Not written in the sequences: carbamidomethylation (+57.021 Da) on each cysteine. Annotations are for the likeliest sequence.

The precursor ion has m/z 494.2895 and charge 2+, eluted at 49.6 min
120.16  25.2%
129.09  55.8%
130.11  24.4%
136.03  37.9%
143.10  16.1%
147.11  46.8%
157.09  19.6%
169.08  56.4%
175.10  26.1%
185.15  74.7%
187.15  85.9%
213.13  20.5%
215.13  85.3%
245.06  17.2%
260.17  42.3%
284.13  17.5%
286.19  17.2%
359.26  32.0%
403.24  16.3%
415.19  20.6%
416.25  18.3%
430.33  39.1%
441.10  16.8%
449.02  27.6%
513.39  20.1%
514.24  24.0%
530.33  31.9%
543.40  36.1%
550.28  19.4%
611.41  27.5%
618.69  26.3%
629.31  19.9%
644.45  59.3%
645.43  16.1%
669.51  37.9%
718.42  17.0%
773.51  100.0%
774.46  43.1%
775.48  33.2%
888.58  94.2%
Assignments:
y1-H2O	129.09
y1	147.11
a2	187.15
b2	215.13
y2	260.17
y3	359.26
y4	430.33
y5	543.40
b6-H2O	611.41
b6	629.31
y6	644.45
y6 isotope	645.43
y7	773.51
y7 isotope	774.46
y8	888.58
Peptide: VDETLAVIK (confidence 99%)
Elemental formula: C44H78N10O15
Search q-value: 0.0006

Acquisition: The study's record names Rhizobium sp. Leaf68 and Sphingomonas sp. Leaf257. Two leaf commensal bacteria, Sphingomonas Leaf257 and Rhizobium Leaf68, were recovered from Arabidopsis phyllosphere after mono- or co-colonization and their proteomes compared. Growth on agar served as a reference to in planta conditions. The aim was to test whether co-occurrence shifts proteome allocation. The sample was digested using trypsin. Peptides were fragmented with HCD and the spectra were recorded on Orbitrap Fusion. The fragment scans are low resolution (about ±0.5 m/z).